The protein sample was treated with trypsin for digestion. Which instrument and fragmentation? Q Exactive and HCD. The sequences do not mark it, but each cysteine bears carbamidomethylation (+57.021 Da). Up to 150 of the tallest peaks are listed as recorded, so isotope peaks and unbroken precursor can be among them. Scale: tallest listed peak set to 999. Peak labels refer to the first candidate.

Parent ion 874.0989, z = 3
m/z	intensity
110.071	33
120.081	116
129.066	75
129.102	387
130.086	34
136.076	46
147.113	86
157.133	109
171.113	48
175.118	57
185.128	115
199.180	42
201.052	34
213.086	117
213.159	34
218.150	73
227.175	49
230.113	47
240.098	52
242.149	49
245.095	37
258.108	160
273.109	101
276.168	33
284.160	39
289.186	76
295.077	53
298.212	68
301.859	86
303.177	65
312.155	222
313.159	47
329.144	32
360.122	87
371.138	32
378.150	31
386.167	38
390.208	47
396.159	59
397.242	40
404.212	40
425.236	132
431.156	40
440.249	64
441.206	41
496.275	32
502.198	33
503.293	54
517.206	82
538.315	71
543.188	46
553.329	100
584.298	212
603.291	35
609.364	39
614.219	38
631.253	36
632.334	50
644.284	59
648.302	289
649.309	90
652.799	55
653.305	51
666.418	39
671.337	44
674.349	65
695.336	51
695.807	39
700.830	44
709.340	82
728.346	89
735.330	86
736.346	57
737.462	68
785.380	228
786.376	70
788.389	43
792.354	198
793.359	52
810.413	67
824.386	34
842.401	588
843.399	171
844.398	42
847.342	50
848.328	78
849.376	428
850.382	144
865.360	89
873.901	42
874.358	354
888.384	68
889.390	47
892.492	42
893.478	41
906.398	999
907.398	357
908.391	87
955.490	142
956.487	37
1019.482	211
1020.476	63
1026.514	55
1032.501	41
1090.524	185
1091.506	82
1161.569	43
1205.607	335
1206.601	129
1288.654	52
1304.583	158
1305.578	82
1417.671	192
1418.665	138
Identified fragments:
147.113  y1
218.150  y2
289.186  y3
404.212  y4
648.302  y6
735.330  y7
792.354  y8
849.376  y9
906.398  y10
1019.482  y11
1090.524  y12
129.066  b2
258.108  b3
386.167  b4
517.206  b5
631.253  b6
865.360  b8
1304.583  b12
652.799  b12++
1417.671  b13
709.340  b13++
129.102  y1-H2O
130.086  y1-NH3
671.337  y7-CH4SO
785.380  y9-CH4SO
842.401  y10-CH4SO
888.384  y10-H2O
240.098  b3-H2O
614.219  b6-NH3
847.342  b8-H2O
848.328  b8-NH3
644.284  b12-NH3++
700.830  b13-NH3++
1026.514  b21-H2O++
230.113  a3
157.133  int(IA-CO)
171.113  int(LG)
185.128  int(IA)
199.180  int(II-CO)
213.086  int(PD)
213.159  int(VI)
227.175  int(II)
242.149  int(ALG)
245.095  int(PM(ox))
276.168  int(FK)
298.212  int(IIA)
312.155  int(PDV)
329.144  int(AEQ)
360.122  int(PM(ox)D)
425.236  int(PDVI)
431.156  int(PM(ox)DA)
440.249  int(KPDV)
502.198  int(PM(ox)DAA)
609.364  int(PDVIIA)
120.081  Imm-F
313.159  int(PDV) 13C
649.309  y6 13C
653.305  b12++ 13C
793.359  y8 13C
843.399  y10-CH4SO 13C
844.398  y10-CH4SO 13C2
850.382  y9 13C
889.390  y10-H2O 13C
907.398  y10 13C
1020.476  y11 13C
1305.578  b12 13C
1418.665  b13 13C
Match: GAEQMNSFKPDVIIALGGGSPM(ox)DAAK
Confidence: 0.99
Next best: none close
Elemental formula: C112H182N30O38S2; Calculated mass: 2619.2673 Da; Precursor mass error: +2.9 ppm; Intensity explained: 71%; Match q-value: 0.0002; Observed mass: 2619.275 Da